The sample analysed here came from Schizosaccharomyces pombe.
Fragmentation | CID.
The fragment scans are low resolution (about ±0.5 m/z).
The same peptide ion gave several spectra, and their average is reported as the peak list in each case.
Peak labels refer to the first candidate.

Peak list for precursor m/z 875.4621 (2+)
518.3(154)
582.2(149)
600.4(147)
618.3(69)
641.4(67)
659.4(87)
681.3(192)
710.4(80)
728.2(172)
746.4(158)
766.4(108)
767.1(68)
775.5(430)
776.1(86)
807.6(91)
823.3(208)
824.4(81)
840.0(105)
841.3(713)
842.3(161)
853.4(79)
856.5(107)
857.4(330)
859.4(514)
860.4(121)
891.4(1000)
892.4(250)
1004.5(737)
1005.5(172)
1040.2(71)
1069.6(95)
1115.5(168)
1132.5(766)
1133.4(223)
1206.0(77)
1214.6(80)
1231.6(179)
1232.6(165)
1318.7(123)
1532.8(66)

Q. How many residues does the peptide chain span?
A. The peptide is 16 residues long.

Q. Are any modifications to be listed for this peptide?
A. None to report.

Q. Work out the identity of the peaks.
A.
  518.3 y4
  681.3 y5 +Y
  891.4 y7 +PI
  1004.5 y8 +L
  1132.5 y9 +Q
  1231.6 y10 +V
  1318.7 y11 +S
  775.5 y14²⁺ +SGS
  618.3 b7
  746.4 b8 +Q
  859.4 b9 +L
  1069.6 b11 +PI
  1115.5 y9-NH3
  766.4 y14-H2O²⁺
  600.4 b7-H2O
  841.3 b9-H2O
  1214.6 b12-H2O or y10-NH3
  842.3 b9-H2O M+1
  860.4 b9 M+1
  892.4 y7 M+1
  1005.5 y8 M+1
  1133.4 y9 M+1

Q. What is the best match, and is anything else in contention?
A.
1) TVSGSSVQLPIYNWAK: 99%

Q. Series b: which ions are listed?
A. b7, b8, b9 and b11.